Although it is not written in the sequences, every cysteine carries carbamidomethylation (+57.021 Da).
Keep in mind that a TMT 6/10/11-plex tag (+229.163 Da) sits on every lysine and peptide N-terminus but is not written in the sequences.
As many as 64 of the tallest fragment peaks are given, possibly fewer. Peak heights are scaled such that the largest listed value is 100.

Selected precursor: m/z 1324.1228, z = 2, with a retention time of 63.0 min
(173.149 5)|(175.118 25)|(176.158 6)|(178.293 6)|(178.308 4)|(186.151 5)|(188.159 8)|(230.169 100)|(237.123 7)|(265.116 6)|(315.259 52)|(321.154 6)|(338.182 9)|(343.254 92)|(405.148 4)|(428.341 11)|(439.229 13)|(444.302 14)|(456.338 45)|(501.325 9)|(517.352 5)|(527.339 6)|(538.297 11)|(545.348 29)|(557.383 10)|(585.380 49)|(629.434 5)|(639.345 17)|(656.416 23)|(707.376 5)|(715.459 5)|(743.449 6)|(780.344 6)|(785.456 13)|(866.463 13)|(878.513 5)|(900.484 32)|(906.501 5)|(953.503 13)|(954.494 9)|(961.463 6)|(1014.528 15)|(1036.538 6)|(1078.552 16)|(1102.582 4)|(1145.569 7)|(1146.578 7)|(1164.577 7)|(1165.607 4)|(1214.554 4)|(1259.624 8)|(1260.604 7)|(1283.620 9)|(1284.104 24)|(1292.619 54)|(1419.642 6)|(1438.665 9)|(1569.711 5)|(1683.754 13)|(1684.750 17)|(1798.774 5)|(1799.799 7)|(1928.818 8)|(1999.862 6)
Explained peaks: 230.169: cleaved tag, 343.254: b1, 315.259: a1, 585.380: b3, 456.338: b2, 900.484: b6, 175.118: y1, 656.416: b4, 1684.750: y14-CH4SO 13C, 639.345: y5, 1014.528: b7, 439.229: y3, 866.463: y7, 953.503: y8, 785.456: b5, 1683.754: y14-CH4SO, 428.341: a2, 538.297: y4, 557.383: a3, 338.182: y2, 1438.665: y12-CH4SO, 237.123: internal-TY-CO, 1146.578: b8 13C, 1145.569: b8, 321.154: y2-NH3, 1419.642: b10, 265.116: internal-TY, 1036.538: y9-CH4SO, 1798.774: y15-CH4SO, 1569.711: y13-CH4SO
Best hit: LIEAEDNMNCQM[+15.9949]SNITVTYR (very high)
Elemental formula: C106[13C]4H180N29[15N]O39S3; Calculated monoisotopic mass: 2646.2291 Da; Precursor neutral mass: 2646.231 Da; Order not fixed by the main ion series: N9-C10, Q11-M12, N14-I15

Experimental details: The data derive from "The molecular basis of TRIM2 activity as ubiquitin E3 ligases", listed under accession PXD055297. Species in the dataset: Homo sapiens and Mus musculus. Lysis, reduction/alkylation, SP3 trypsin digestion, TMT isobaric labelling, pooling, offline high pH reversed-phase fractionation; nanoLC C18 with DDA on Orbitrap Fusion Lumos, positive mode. Experimental condition: method: TMT isobaric labelling, high pH reversed-phase fractionation, nanoLC-MS/MS DDA; fraction: fraction 10. Cleavage enzyme: trypsin. The peptide ions were fragmented by HCD.